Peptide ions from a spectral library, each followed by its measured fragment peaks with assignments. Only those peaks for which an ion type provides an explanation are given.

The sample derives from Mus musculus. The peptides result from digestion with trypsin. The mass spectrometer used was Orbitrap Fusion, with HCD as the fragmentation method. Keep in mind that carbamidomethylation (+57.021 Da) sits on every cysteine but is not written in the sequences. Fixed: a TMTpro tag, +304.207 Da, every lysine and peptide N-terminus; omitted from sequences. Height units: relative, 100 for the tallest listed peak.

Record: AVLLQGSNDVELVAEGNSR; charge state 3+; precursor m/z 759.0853
```text
[175.119,10] [y1]
[215.139,9] [EL-CO internal]
[243.134,10] [EL internal]
[305.215,16] [tag ion]
[374.132,13] [GSND internal]
[376.254,25] [b1]
[433.216,35] [y4]
[475.322,59] [b2]
[562.263,12] [y5]
[588.407,100] [b3]
[633.297,47] [y6]
[695.338,38] [y13(2+)]
[701.491,65] [b4]
[732.366,35] [y7]
[829.551,30] [b5]
[845.449,25] [y8]
[974.492,37] [y9]
[1073.559,13] [y10]
```
Probability correct: 0.90

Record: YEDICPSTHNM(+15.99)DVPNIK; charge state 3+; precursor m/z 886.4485
```text
[110.071,23] [immonium H]
[305.215,14] [tag ion]
[451.322,62] [y1]
[564.407,12] [y2]
[712.350,38] [b3]
[761.350,15] [b10(2+)]
[775.502,100] [y4]
[825.436,29] [b4]
[874.572,20] [y5]
[892.382,21] [b12(2+)]
[957.477,8] [a5]
[985.466,46] [b5]
[1270.595,8] [b8]
```
Probability correct: 0.99

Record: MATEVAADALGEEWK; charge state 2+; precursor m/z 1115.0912
```text
[305.215,58] [tag ion]
[436.257,100] [b1]
[451.322,100] [y1]
[507.293,54] [b2]
[608.344,45] [b3]
[637.402,76] [y2]
[737.385,96] [b4]
[766.445,40] [y3]
[836.451,67] [b5]
[907.489,61] [b6]
[952.511,71] [y5]
[978.531,26] [b7]
[979.528,30] [b7 iso1]
[1093.556,82] [b8]
[1106.582,27] [precursor-NH3(2+)]
[1136.636,33] [y7]
```
Probability correct: 0.99